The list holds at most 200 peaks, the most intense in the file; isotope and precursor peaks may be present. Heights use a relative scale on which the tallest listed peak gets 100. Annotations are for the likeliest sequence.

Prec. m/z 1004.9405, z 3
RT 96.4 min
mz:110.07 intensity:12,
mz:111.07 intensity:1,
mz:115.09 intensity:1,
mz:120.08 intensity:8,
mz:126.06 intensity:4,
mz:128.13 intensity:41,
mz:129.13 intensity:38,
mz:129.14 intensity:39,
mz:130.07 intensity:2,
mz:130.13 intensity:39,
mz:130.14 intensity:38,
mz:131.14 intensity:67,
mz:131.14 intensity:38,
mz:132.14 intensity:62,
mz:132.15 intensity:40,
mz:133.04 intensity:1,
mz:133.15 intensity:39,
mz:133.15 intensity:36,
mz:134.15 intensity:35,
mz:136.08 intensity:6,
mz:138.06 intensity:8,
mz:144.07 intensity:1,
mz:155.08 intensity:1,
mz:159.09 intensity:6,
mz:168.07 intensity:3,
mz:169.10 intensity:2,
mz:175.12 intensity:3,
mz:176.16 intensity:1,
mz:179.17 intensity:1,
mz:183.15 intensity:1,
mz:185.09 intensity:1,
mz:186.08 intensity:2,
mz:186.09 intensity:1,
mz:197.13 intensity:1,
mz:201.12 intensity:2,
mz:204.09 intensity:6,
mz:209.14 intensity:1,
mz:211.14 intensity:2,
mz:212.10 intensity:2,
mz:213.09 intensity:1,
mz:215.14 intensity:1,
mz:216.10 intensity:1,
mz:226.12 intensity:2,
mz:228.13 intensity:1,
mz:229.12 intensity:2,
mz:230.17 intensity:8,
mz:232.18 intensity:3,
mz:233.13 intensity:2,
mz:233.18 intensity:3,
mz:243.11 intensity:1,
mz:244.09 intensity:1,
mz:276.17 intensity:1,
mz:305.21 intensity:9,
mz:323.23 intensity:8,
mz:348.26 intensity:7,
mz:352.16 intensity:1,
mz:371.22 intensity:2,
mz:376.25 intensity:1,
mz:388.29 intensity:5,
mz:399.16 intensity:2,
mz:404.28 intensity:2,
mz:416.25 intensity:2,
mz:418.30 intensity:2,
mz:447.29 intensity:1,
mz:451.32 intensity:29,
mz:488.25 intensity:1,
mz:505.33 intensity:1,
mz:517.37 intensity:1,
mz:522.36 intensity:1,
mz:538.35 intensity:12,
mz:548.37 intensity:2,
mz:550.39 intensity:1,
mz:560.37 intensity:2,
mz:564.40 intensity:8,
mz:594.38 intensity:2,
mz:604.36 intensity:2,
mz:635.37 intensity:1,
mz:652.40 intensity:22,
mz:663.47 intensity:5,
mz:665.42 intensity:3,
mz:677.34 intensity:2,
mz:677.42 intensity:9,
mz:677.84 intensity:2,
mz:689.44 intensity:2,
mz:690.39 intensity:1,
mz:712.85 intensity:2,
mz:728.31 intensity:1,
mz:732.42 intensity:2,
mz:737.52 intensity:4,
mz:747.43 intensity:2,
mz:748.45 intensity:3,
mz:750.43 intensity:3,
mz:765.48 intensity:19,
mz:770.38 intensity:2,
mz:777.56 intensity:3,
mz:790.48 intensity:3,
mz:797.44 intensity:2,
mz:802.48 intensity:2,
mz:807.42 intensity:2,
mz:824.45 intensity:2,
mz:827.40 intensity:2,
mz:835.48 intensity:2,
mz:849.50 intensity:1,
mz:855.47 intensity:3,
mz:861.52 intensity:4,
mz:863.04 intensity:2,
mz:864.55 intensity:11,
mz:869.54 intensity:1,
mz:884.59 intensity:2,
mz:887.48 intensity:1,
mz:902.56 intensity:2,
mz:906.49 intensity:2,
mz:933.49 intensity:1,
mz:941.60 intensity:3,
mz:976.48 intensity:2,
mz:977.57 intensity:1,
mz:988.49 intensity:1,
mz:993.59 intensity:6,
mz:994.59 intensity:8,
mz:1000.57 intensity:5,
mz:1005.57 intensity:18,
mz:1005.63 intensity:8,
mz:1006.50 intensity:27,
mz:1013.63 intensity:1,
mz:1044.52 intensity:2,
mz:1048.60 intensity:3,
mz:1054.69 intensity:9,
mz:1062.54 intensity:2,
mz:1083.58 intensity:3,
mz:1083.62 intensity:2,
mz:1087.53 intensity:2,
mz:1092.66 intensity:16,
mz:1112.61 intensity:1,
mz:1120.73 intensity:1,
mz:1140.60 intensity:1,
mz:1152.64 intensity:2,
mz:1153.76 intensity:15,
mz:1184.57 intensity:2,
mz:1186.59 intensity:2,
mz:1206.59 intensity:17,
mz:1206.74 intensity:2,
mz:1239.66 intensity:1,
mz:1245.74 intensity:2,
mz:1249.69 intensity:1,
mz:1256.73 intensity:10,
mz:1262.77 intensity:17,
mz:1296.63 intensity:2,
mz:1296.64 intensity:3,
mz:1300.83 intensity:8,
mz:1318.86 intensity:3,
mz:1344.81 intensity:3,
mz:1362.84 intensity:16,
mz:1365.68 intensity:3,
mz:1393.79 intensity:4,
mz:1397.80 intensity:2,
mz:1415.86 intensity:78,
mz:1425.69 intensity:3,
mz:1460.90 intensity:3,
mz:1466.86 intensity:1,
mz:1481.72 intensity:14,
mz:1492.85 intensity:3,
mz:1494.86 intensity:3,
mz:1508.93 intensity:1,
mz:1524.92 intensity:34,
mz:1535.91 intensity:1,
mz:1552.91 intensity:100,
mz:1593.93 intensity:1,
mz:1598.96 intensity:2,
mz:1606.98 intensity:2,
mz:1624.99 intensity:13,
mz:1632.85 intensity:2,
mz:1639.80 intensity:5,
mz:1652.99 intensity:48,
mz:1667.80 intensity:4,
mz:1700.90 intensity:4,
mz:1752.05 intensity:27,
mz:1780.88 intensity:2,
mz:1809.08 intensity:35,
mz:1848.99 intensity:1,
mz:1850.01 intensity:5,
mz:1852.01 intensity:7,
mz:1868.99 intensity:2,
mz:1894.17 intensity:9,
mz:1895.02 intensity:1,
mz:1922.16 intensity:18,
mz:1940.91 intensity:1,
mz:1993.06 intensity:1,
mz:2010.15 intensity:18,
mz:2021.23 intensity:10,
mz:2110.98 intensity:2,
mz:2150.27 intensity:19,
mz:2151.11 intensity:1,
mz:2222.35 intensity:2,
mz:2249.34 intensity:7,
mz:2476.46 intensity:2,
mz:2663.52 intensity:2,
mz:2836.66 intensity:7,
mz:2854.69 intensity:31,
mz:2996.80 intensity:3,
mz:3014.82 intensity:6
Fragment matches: imm(H) (110.07); imm(H) iso1 (111.07); imm(F) (120.08); reporter ion (128.13); reporter ion (129.13); reporter ion (129.14); reporter ion (130.13); reporter ion (130.14); reporter ion (131.14); reporter ion (131.14); reporter ion (132.14); reporter ion (132.15); reporter ion (133.15); reporter ion (133.15); reporter ion (134.15); intact tag (305.21); int. DHV (352.16); y1 (451.32); y2 (538.35); y8-H2O^2 (594.38); y3-NH3 (635.37); y3 (652.40); b1 (737.52); y4-NH3 (748.45); y4 (765.48); y12-H2O^2 (790.48); y5 (864.55); b2 (884.59); y6 (993.59); b4 (1054.69); y7 (1092.66); b5 (1153.76); y9-NH3 (1245.74); y9 (1262.77); b6 (1300.83); y10-NH3 (1344.81); b7 (1415.86); y11 (1460.90); a8 (1524.92); b8 (1552.91)
Peptide call: [+304.2071]-K[+304.2071]FGLVFDHVVGIVEVINSK[+304.2071]
How sure: high
Mods: a TMTpro tag on the N-terminus, a TMTpro tag on K1 and a TMTpro tag on K19
Chemical formula: C123[13C]21H233N27[15N]6O35
Calculated monoisotopic mass: 3011.7993 Da
Mass error: +0.1 ppm
Share of listed intensity explained: 57%
Cleavages seen: 15 of 18
Observed mass: 3011.800 Da
Stretches of unproven order: G3-L4, G11-I12

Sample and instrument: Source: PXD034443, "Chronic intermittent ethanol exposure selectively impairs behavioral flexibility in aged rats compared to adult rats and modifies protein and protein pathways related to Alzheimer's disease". Material from Rattus norvegicus was analysed. Sample details: material: hippocampus; time: aged (70 weeks old at start); tmt mix: ethanol gavage and water gavage rats; fraction: 4. Proteins were proteolysed with trypsin. Acquisition was done on Q Exactive HF.